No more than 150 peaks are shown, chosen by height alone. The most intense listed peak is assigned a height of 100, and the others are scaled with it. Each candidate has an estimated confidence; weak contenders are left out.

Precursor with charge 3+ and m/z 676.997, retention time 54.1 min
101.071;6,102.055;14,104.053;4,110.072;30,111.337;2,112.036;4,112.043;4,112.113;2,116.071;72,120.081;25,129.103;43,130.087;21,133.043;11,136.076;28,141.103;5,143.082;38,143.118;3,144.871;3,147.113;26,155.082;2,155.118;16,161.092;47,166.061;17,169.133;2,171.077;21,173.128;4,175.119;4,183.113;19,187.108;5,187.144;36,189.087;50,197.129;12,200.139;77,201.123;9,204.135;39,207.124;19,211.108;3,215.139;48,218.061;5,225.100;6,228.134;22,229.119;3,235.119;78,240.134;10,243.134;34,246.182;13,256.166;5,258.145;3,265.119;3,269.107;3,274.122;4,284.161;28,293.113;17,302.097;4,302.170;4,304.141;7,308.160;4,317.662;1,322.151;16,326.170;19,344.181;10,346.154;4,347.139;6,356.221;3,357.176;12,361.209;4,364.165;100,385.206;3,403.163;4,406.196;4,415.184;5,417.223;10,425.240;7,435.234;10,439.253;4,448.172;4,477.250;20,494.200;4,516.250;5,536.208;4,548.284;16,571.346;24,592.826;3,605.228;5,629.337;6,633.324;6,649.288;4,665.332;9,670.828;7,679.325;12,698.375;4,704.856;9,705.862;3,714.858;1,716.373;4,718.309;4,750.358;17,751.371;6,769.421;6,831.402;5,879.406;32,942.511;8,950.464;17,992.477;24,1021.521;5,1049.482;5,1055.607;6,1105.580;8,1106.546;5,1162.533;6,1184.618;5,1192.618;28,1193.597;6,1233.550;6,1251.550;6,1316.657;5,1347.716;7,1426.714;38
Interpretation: STIEGDPHSIIEAMAIC(cam)GK (prob. 99%)
Monoisotopic mass: 2027.9656 Da | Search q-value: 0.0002 | Source protein: NADH dehydrogenase (Quinone) (TPE_0918, S6A890) | Neutral mass: 2027.969 Da
Peaks accounted for: 102.055 imm E, 104.053 imm M, 110.072 imm H, 129.103 y1-H2O+, 130.087 y1-NH3+, 133.043 imm C(cam), 147.113 y1+, 161.092 a2+, 171.077 b2-H2O+, 187.108 y2-NH3+, 189.087 b2+, 204.135 y2+, 274.122 int. AMA, 284.161 b3-H2O+, 302.097 int. EGD, 302.170 b3+, 304.141 int. PHS-H2O, 322.151 int. PHS, 326.170 int. TIE-H2O, 344.181 int. TIE, 346.154 y3-H2O+, 347.139 y3-NH3+, 356.221 int. IIE, 364.165 y3+, 403.163 int. EAMA, 415.184 int. IEGD, 435.234 int. PHSI, 477.250 y4+, 548.284 y5+, 665.332 y12++, 679.325 y6+, 704.856 y13-H2O++, 750.358 y7+, 879.406 y8+, 992.477 y9+, 1105.580 y10+, 1192.618 y11+, 1426.714 y13+

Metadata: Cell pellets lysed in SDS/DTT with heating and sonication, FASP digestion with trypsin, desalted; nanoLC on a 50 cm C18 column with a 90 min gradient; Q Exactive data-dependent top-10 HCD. Sample details: organism: Treponema pedis; material: cell pellet. Cleavage enzyme: trypsin. The measurements were made on Q Exactive.